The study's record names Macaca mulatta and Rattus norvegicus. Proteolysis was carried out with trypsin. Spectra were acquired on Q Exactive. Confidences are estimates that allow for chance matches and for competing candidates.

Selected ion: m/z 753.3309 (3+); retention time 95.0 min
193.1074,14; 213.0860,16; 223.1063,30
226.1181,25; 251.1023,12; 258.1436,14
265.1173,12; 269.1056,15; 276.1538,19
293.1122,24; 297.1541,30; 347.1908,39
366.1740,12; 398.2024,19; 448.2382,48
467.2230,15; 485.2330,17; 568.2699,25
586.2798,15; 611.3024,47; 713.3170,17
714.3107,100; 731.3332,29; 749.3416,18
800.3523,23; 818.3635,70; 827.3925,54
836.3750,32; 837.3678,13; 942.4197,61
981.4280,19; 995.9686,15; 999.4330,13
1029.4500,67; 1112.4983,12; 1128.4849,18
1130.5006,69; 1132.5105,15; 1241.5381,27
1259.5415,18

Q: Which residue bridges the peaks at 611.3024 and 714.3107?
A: gap=103.0083; residue=cysteine (C); residue mass=103.0092

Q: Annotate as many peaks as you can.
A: 276.1538 -> y2 +EK, 347.1908 -> y3 +A, 448.2382 -> y4 +T, 611.3024 -> y5 +Y, 714.3107 -> y6 +C, 827.3925 -> y7 +L, 942.4197 -> y8 +D, 1029.4500 -> y9 +S, 1130.5006 -> y10 +T, 1259.5415 -> y11 +E, 398.2024 -> b4, 485.2330 -> b5 +S, 586.2798 -> b6 +T, 749.3416 -> b7 +Y, 836.3750 -> b8 +S, 999.4330 -> b9 +Y, 1128.4849 -> b10 +E, 258.1436 -> y2-18, 1241.5381 -> y11-18, 467.2230 -> b5-18, 568.2699 -> b6-18, 731.3332 -> b7-18, 818.3635 -> b8-18, 981.4280 -> b9-18, 223.1063 -> internal YS-28, 226.1181 -> internal PQ, 251.1023 -> internal YS, 265.1173 -> internal TY, 293.1122 -> internal YE, 297.1541 -> internal PQA

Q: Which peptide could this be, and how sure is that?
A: TPQASTYSYETSDLCYTAEK (confidence 95%)

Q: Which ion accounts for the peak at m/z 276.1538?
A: You are looking at y2 at m/z 276.1538, which corresponds to the last 2 residues (EK), charge 1+.

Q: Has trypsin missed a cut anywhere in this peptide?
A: None were missed.

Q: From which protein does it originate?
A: Microtubule-associated protein 1B (EGK_16567, G7MU92, Macaca mulatta), residues 2051 to 2070 (shared; other genes: 1).